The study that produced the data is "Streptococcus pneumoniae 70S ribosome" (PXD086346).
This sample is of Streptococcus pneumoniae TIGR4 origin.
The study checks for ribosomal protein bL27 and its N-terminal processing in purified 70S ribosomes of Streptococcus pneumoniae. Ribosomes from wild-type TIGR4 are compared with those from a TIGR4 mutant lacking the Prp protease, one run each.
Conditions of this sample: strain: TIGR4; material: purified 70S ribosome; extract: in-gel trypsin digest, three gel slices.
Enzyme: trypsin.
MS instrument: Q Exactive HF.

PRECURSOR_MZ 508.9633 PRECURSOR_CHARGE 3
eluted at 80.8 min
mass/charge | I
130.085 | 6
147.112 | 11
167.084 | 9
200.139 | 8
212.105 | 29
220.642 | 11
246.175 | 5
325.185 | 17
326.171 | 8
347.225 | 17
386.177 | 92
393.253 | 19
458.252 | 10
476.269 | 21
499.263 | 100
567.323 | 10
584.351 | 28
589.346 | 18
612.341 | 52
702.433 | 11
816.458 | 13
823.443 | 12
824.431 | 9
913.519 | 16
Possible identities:
1. RNDLLPNLIETVK: 0.99
Monoisotopic mass: 1523.8671 Da
Mass error: +0.6 ppm
Backbone bonds with an ion: 8 of 12
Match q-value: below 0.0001
Protein's organism: Streptococcus pneumoniae
Fragment assignments:
b4 499.263
b3 386.177
b5 612.341
a5 584.351
y4 476.269
y5 589.346
y3 347.225
internal-LPN 325.185
y8 913.519
b7 823.443
y1 147.112
y6 702.433
y4-H2O 458.252
y1-NH3 130.085